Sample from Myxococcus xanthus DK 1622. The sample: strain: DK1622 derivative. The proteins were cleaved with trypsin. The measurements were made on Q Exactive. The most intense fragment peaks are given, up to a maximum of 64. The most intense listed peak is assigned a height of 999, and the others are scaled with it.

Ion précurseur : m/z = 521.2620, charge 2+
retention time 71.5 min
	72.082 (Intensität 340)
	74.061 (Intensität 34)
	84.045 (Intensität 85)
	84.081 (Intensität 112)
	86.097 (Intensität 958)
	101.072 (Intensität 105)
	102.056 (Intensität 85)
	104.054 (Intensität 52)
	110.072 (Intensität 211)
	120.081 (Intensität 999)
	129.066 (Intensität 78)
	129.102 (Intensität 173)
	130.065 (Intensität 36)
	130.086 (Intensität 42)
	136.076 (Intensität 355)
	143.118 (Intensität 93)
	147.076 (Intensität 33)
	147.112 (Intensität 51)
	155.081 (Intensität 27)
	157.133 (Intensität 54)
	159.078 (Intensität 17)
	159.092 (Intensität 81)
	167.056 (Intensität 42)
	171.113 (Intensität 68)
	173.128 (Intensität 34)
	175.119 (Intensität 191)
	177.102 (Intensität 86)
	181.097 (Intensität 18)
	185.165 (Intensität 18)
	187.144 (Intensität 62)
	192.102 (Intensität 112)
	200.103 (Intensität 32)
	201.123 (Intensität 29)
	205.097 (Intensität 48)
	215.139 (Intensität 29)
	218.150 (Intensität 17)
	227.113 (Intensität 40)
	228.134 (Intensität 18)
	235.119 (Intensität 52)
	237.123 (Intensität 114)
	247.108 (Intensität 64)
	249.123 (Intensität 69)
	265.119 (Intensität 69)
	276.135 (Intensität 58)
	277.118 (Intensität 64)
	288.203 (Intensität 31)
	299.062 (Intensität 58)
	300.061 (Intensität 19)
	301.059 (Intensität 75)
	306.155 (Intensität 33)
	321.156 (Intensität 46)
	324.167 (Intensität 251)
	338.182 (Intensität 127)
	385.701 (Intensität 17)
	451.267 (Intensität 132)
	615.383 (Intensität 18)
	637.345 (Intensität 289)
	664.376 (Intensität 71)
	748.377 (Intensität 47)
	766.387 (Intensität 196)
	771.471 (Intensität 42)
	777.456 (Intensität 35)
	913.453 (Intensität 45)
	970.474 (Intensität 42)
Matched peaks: 175.119 y1 +R; 338.182 y2 +Y; 451.267 y3 +L; 637.345 y4 +W; 766.387 y5 +E; 913.453 y6 +F; 970.474 y7 +G; 129.066 b2 +AG; 276.135 b3 +F; 321.156 y2-NH3; 748.377 y5-H2O; 101.072 a2; 177.102 GF-CO internal; 205.097 GF internal; 249.123 FE-CO internal; 277.118 FE internal; 84.045 imm. E-H2O; 86.097 imm. L/I; 102.056 imm. E; 120.081 imm. F; 136.076 imm. Y; 159.092 imm. W
Suggested sequence: AGFEWLYR
Probability correct: 0.99
Mods: none
Elemental formula: C51H68N12O12
Matched intensity: 60%
Cleavages seen: 7 of 7
Protein match: Glycosyl transferase, WecB/TagA/CpsF family (MXAN_7451, Q1CVL7)
Protein positions: 227-234
Taxon: Myxococcus xanthus
Order not fixed by the main ion series: none